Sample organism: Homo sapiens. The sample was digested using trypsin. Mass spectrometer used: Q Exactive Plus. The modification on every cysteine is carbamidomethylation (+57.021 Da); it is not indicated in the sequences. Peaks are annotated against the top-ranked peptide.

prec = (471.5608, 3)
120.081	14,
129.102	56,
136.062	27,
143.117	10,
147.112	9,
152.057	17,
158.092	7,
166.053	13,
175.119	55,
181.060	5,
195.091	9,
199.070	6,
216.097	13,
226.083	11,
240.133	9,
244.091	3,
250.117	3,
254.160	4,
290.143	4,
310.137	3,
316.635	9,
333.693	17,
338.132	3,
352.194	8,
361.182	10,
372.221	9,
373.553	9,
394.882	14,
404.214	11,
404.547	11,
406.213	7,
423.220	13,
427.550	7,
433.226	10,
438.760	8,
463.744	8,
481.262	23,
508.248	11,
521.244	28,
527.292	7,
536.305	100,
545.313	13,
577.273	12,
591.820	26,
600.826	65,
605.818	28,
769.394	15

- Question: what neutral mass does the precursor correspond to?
  Taking the proton mass 1.00728 off the m/z and then multiplying by 3 gives 1411.661 Da.

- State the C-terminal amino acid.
  Arginine [R].

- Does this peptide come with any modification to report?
  Yes: phosphorylation on S7.

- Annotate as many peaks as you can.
  y1 at 175.12 | y2 at 290.14 | y3 at 361.18 | y4 at 508.25 | y5 2+ at 338.13 | y8 2+ at 521.24 | b2 at 244.09 | y1-NH3 at 158.09 | y5-H3PO4 at 577.27 | y9-H3PO4 2+ at 536.31 | y10-H3PO4 2+ at 600.83 | b2-H2O at 226.08 | a2 at 216.10 | internal-PR at 254.16 | imm F at 120.08

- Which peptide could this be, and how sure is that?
  NEKPRLS(+79.97)FADR (firm)

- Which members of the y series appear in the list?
  y1, y2, y3, y4, y5 and y8.

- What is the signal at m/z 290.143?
  m/z 290.143 represents y2, namely the last 2 residues (DR), charge 1+.

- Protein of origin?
  Protein kinase C theta type (PRKCQ, Q04759), residues 670 to 680.